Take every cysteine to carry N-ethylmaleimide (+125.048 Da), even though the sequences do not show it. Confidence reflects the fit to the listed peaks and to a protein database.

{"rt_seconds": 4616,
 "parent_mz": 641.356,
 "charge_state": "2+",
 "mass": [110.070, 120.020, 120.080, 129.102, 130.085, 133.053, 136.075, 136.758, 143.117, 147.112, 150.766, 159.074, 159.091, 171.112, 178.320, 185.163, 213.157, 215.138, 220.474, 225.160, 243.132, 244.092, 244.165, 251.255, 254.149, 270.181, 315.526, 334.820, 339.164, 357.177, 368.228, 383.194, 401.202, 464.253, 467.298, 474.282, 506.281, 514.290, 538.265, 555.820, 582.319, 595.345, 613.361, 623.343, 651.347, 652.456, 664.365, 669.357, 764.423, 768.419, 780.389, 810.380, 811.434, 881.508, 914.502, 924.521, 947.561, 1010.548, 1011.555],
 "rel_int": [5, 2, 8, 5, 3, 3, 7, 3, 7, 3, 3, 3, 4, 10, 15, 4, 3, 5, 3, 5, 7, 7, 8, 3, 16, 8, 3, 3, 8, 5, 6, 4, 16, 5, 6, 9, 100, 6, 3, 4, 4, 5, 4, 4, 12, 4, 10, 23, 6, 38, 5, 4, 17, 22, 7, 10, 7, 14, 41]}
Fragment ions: y3 = 368.228, y4 = 467.298, y5 = 582.319, y6 = 669.357, y7 = 768.419, y8 = 881.508, y9 = 1010.548, b2 = 159.074, b4 = 401.202, b5 = 514.290, b6 = 613.361, y6-H2O = 651.347, b3-H2O = 254.149, b4-H2O = 383.194, b6-H2O = 595.345, a3 = 244.165, immonium H = 110.070
Call: GTIEIVSDVHLV
P(correct): 0.99
PTMs: none
Elemental formula: C57H96N14O19
Intensity explained: 34%
Termini: one end was not made by the enzyme
Stretches of unproven order: G1-T2, H10-V12

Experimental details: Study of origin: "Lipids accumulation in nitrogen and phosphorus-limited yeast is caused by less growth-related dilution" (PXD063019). Species in the dataset: Yarrowia lipolytica and Rhodotorula toruloides. Experimental condition: strain: IFO0880; material: cells; method: label-free data-dependent acquisition, Orbitrap Fusion Lumos. The protease here was trypsin. Fragmentation used: HCD.